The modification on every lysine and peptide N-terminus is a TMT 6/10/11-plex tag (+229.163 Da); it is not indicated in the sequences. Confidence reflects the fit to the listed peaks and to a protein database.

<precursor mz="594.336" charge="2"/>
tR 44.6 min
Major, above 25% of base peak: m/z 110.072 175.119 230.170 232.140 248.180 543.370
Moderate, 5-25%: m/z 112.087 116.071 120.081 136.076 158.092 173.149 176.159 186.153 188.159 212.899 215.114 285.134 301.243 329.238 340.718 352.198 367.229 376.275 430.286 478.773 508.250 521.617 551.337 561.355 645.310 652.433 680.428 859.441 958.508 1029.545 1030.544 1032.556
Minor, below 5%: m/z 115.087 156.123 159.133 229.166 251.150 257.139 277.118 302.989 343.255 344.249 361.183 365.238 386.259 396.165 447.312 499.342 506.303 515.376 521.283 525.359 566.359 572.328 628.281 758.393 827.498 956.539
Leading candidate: VTLHFEGR
Reliability: near certain, 99%
Monoisotopic mass: 1186.6661 Da | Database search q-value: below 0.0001 | Protein: Protein-glutamine gamma-glutamyltransferase 2 (TGM2, F7DA17) | Neutral mass: 1186.657 Da
Peaks accounted for:
110.072: H immonium
112.087: R-17 immonium
120.081: F immonium
158.092: y1-17
175.119: y1
215.114: y2-17
230.170: cleaved tag
232.140: y2
251.150: LH internal
257.139: HF-28 internal
277.118: FE internal
285.134: HF internal
301.243: a1
329.238: b1
340.718: b4^2
352.198: TLH internal
361.183: y3
430.286: b2
478.773: b6^2
508.250: y4
515.376: a3
525.359: b3-18
543.370: b3
628.281: y5-17
645.310: y5
652.433: a4
680.428: b4
758.393: y6
827.498: b5
859.441: y7
956.539: b6

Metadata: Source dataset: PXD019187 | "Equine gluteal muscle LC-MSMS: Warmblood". The biological material was derived from Equus caballus. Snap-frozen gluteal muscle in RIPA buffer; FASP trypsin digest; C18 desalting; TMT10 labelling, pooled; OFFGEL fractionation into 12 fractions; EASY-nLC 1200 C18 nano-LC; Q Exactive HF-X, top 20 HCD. Sample details: strain: Warmblood; material: gluteus medius muscle; mixed groups: myofibrillar myopathy and control horses in one TMT10 set; extract: RIPA buffer protein extract, tryptic peptides. The digesting enzyme was trypsin.